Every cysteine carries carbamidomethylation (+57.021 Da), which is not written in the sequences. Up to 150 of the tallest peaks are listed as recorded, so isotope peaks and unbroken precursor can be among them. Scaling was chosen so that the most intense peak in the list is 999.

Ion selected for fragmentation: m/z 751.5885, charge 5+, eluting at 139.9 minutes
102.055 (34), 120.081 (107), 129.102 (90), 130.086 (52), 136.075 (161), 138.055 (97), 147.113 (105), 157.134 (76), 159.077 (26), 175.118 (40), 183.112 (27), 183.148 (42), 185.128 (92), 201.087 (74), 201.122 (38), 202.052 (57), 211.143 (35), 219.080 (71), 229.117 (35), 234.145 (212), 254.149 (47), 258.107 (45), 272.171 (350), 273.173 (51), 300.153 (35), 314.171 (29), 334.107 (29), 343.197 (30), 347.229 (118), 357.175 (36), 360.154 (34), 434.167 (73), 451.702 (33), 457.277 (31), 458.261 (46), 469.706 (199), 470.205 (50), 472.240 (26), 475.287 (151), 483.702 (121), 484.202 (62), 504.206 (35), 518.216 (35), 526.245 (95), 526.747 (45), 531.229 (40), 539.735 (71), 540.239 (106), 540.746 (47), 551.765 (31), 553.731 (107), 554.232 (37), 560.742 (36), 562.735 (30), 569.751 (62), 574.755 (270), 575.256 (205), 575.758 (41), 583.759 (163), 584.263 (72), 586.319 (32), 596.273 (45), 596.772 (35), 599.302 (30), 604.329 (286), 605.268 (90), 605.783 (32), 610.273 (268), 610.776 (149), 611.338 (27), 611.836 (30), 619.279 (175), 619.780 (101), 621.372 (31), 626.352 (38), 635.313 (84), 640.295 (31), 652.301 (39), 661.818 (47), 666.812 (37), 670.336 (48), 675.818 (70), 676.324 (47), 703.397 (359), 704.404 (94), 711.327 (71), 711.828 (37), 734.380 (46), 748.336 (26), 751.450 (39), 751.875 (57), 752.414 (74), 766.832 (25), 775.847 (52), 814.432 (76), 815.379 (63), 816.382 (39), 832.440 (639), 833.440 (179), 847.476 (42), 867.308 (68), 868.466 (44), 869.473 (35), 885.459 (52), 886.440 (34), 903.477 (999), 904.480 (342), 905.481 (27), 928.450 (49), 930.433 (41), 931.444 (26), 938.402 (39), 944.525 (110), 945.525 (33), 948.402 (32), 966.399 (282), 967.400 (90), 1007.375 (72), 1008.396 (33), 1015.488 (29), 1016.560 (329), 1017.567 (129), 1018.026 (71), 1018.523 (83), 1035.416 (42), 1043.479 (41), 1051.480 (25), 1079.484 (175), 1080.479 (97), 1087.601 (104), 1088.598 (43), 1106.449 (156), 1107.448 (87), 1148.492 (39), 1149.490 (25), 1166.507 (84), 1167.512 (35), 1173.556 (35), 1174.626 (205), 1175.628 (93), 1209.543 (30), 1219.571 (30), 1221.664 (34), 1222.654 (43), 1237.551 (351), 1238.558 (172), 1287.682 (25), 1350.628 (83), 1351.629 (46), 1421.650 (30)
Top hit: HTIQGDYIDTM[Oxidation]EEIADLVGVRPNILPLVFTDPR
Reliability: strong
Precursor error: -0.6 ppm
Backbone bonds with an ion: 9 of 32
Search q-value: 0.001
Order not fixed by the main ion series: H1-D6, Y7-I8, T10-L25, F29-D31
Assignments: 102.055 is E immonium | 120.081 is F immonium | 136.075 is Y immonium | 175.118 is y1 | 272.171 is y2 | 273.173 is y2+i | 635.313 is y5 | 652.301 is b6 | 734.380 is y6 | 847.476 is y7 | 928.450 is b8 | 944.525 is y8 | 945.525 is y8+i | 1015.488 is a9 | 1043.479 is b9
Further peaks fit a co-eluting peptide: AM[Oxidation]DFDRDVLSALAEVEQLSK [z=3] - 147.113 is y1 | 219.080 is b2 | 234.145 is y2 | 334.107 is b3 | 347.229 is y3 | 475.287 is y4 | 604.329 is y5 | 703.397 is y6 | 832.440 is y7 | 903.477 is y8 | 966.399 is b8 | 1016.560 is y9 | 1079.484 is b9 | 1087.601 is y10 | 1166.507 is b10 | 1174.626 is y11 | 1237.551 is b11 | 1350.628 is b12

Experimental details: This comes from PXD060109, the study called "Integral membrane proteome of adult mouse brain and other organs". Organism of origin: Mus musculus. Experimental condition: genotype: wild type; material: bladder; extract: integral membrane fraction (carbonate-extracted); time: adult. The protein sample was treated with trypsin for digestion.